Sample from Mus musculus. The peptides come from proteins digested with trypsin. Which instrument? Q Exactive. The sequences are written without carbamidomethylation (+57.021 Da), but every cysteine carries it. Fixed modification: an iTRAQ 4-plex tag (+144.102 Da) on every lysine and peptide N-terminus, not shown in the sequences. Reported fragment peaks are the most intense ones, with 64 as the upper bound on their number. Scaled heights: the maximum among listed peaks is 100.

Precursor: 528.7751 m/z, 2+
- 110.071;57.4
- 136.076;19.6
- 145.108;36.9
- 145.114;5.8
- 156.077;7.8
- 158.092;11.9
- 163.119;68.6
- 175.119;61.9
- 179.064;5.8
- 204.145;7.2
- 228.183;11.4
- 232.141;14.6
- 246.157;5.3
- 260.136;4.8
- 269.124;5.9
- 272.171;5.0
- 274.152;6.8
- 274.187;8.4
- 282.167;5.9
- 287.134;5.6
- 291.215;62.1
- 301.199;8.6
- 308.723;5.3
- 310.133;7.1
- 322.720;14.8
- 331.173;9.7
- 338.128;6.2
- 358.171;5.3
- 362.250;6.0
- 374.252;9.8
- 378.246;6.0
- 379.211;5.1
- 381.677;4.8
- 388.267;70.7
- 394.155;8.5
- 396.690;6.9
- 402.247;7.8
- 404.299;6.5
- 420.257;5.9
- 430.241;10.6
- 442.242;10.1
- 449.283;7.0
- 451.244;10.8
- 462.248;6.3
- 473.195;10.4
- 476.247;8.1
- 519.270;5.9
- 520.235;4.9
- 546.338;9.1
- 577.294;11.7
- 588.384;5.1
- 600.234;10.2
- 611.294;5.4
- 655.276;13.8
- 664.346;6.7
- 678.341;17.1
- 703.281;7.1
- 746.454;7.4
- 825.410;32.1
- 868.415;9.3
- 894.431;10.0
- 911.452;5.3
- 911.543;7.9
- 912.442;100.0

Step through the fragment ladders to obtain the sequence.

At charge 2+, a precursor m/z of 528.7751 gives a neutral mass of 1055.536 Da.

Starting from water plus a proton (19.018), the y series reads from the C-terminus:
y1 175.119: +156.101 = R
y? 476.247: +301.128 = an open gap
y? 577.294: +101.047 = T
y? 678.341: +101.047 = T
y? 825.410: +147.069 = F
Gap between the last y ion and the whole peptide (MH+): 231.13 = S with the terminal +144.10

b series, N-terminal residue first, counted from a proton (1.007):
b1 232.141: +231.134 = S with the terminal +144.10
b2 379.211: +147.070 = F

That gives SFTT(301.128 Da)R; these steps do not settle the rest.

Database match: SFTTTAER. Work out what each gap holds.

301.128 = TAE (calculated 301.127)
Peptide mass: 1055.537 Da (calculated).

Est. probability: 99%
Matched peaks:
ion	m/z
y1	175.119
y4	476.247
y5	577.294
y6	678.341
y7	825.410
b1	232.141
b2	379.211
y1-NH3	158.092
y2-NH3	287.134
y3-NH3	358.171
b3-H2O	462.248
b5-H2O	664.346
a1	204.145
cleaved tag	145.108